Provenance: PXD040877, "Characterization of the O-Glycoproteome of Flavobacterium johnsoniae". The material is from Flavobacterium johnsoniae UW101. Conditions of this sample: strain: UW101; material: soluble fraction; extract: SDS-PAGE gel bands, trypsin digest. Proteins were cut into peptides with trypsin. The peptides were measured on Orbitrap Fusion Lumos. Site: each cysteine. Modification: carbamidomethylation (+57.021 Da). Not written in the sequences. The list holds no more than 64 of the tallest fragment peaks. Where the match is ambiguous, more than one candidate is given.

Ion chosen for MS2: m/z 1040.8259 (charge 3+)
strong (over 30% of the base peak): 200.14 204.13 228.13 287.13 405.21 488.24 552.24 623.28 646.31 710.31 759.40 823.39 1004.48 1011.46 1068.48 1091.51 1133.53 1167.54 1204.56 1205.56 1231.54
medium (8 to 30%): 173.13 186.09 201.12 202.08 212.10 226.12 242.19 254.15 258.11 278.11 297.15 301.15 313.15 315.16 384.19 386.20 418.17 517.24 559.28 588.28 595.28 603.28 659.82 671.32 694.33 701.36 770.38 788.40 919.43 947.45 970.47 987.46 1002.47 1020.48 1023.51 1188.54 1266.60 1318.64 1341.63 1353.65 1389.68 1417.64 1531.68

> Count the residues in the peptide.
Peptide length = 30 residues.

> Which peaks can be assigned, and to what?
204.13 y2; 405.21 y4; 552.24 y5; 623.28 y6; 710.31 y7; 823.39 y8; 1011.46 y10; 1068.48 y11; 1231.54 y12; 1417.64 y14; 1531.68 y15; 242.19 b2; 701.36 b6; 788.40 b7; 919.43 b8; 1020.48 b9; 1091.51 b10; 1205.56 b11; 603.28 b11^2; 1318.64 b12; 659.82 b12^2; 1389.68 b13; 301.15 y3-NH3; 488.24 y5-CH4SO; 559.28 y6-CH4SO; 646.31 y7-CH4SO; 759.40 y8-CH4SO; 947.45 y10-CH4SO; 1004.48 y11-CH4SO; 1167.54 y12-CH4SO; 1266.60 y13-CH4SO; 770.38 b7-H2O; 1002.47 b9-H2O; 1188.54 b11-NH3; 173.13 internal SL-CO; 186.09 internal AN; 200.14 internal NI-CO; 201.12 internal SL; 202.08 internal NS; 228.13 internal NI; 258.11 internal EQ; 278.11 internal YGG; 287.13 internal TAN; 297.15 internal SLN-H2O; 315.16 internal SLN; 386.20 internal KEQ; 418.17 internal QMAS; 517.24 internal KEQM

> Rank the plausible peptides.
{"LKEQMASMTANIASLNSVYGGMLSAM[Oxidation]SNKG": "99%"}